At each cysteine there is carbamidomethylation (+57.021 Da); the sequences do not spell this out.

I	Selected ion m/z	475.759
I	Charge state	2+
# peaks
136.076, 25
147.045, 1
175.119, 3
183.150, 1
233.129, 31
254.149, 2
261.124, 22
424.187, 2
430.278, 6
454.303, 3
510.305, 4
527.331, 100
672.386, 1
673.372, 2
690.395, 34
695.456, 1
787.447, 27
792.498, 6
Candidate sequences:
1. YPYPGVVR, probability 0.99
PTMs: none | Chemical formula: C46H67N11O11 | Calculated monoisotopic mass: 949.5022 Da | Bonds covered: 5 of 7 | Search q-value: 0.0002 | Observed mass: 949.503 Da | Residues whose order the peaks leave open: G5-V7
Matched peaks:
- imm. Y, 136.08
- y1, 175.12
- a2, 233.13
- PGV internal, 254.15
- b2, 261.12
- b3, 424.19
- y4, 430.28
- y5-NH3, 510.31
- y5, 527.33
- y6-NH3, 673.37
- y6, 690.40
- y7, 787.45

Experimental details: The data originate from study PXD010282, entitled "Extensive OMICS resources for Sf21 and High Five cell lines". The study covers Spodoptera frugiperda and Trichoplusia ni. The sample: strain: High Five; material: cells; extract: tryptic peptides, high pH reversed-phase prefractionated; method: MaxQuant Andromeda peak list, HCD FTMS. The peptides result from digestion with trypsin. Peaks come from MaxQuant's processed lists, in which most multiply charged fragments are given as 1+.